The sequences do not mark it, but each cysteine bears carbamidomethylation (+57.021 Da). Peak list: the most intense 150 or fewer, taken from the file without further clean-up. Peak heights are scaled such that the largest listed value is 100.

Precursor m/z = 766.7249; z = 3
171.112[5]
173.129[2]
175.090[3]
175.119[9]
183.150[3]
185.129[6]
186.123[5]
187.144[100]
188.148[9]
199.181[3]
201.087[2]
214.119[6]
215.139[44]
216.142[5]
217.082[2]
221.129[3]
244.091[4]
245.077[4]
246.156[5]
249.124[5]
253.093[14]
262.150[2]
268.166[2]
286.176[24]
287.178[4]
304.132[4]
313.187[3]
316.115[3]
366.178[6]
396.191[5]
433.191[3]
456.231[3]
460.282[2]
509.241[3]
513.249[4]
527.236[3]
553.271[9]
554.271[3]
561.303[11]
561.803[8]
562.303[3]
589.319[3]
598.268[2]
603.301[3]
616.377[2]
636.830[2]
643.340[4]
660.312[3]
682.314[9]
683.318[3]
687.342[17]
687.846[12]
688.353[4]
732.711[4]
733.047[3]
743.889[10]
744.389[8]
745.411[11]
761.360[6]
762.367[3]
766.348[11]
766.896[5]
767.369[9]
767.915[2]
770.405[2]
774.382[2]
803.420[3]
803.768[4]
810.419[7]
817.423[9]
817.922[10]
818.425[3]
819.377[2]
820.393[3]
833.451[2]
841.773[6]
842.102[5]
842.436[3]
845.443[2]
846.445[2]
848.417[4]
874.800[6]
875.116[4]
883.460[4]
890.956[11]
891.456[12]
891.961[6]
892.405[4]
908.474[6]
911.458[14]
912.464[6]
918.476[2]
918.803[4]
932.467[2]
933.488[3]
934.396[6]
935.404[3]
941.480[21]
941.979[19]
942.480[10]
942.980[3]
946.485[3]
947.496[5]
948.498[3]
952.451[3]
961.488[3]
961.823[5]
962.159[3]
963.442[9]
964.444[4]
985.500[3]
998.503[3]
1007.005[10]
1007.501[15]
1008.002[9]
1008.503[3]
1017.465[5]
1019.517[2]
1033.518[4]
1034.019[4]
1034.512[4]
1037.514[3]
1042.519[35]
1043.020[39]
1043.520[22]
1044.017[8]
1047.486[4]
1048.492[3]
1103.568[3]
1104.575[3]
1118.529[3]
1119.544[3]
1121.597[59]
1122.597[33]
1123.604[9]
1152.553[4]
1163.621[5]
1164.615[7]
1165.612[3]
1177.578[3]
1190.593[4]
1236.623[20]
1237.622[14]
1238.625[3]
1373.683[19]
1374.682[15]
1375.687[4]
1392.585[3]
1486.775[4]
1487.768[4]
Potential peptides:
* TLAMTFFIHDPITKEQYSR, probability 99%
Calculated monoisotopic mass: 2297.1514 Da
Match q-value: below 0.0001
From protein: Glutamine synthetase (glnA, Q0RFE4)
Protein positions: 87-105
Organism: Frankia alni
Neutral mass: 2297.153 Da
Order not shown by the fragments: P11-I12, Q16-Y17
What each peak is: 175.119 = y1; 185.129 = int(LA); 187.144 = a2; 188.148 = a2 13C; 215.139 = b2; 216.142 = b2 13C; 221.129 = int(TF-CO); 249.124 = int(TF); 253.093 = int(HD); 262.150 = y2; 268.166 = b3-H2O; 286.176 = b3; 287.178 = b3 13C; 304.132 = int(AMT); 366.178 = int(IHD); 396.191 = int(TFF); 456.231 = y7++; 513.249 = int(FIHD); 527.236 = int(MTFF); 553.271 = y4; 554.271 = y4 13C; 561.303 = y9++; 561.803 = y9++ 13C; 562.303 = y9++ 13C2; 682.314 = y5; 683.318 = y5 13C; 687.342 = y11++; 687.846 = y11++ 13C; 688.353 = y11++ 13C2; 733.047 = y18+++; 743.889 = y12++; 744.389 = y12++ 13C; 810.419 = y6; 817.423 = y13++; 817.922 = y13++ 13C; 818.425 = y13++ 13C2; 890.956 = y14++; 891.456 = y14++ 13C; 891.961 = y14++ 13C2; 911.458 = y7; 912.464 = y7 13C; 932.467 = y15-H2O++; 941.480 = y15++; 941.979 = y15++ 13C; 942.480 = y15++ 13C2; 942.980 = y15++ 13C3; 1007.005 = y16++; 1007.501 = y16++ 13C; 1008.002 = y16++ 13C2; 1008.503 = y16++ 13C3; 1033.518 = y17-H2O++; 1034.019 = y17-H2O++ 13C; 1034.512 = y17-H2O++ 13C2; 1042.519 = y17++; 1043.020 = y17++ 13C; 1043.520 = y17++ 13C2; 1044.017 = y17++ 13C3; 1104.575 = y9-NH3; 1121.597 = y9; 1122.597 = y9 13C; 1123.604 = y9 13C2; 1177.578 = b10; 1236.623 = y10; 1237.622 = y10 13C; 1238.625 = y10 13C2; 1373.683 = y11; 1374.682 = y11 13C; 1375.687 = y11 13C2; 1486.775 = y12; 1487.768 = y12 13C

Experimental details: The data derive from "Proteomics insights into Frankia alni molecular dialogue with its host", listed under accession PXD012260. The biological material was derived from Frankia alni ACN14a. Sample conditions: strain: ACN14a. The digest was prepared with trypsin. The instrument was Q Exactive.